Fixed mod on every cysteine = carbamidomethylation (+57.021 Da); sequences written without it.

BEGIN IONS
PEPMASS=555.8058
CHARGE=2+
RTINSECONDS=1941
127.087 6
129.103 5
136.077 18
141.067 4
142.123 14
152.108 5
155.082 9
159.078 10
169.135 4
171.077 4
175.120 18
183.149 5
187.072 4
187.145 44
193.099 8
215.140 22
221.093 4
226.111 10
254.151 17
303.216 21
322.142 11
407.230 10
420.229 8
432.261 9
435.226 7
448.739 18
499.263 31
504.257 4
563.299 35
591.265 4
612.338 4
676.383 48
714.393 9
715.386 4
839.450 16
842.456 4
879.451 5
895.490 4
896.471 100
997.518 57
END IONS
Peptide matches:
  ITGYIMEKR, high, 99%
Precursor mass error: +6.1 ppm; Intensity explained: 84%; Bond coverage: 8 of 8; From protein: Titin (TTN, A0ABM5EUM0); Location: 25626-25634; Measured neutral mass: 1109.597 Da; Residues whose order the peaks leave open: none
Peak identities: y1+ at 175.120, y2+ at 303.216, y3+ at 432.261, y4+ at 563.299, y5+ at 676.383, y6+ at 839.450, y6++ at 420.229, y7+ at 896.471, y7++ at 448.739, y8+ at 997.518, y8++ at 499.263, b2+ at 215.140, b4+ at 435.226, y7-NH3+ at 879.451, b3-H2O+ at 254.151, a2+ at 187.145, a4+ at 407.230, TG-H2O internal at 141.067, TG internal at 159.078, GY-CO internal at 193.099, GY internal at 221.093, TGY internal at 322.142, imm(Y) at 136.077

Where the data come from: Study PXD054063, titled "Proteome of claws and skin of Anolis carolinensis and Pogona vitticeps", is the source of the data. Species listed for the study: Anolis carolinensis and Pogona vitticeps. Recorded for this sample: material: back skin. Proteolysis was carried out with trypsin. The instrument was Orbitrap Exploris 480, and the fragmentation method was HCD.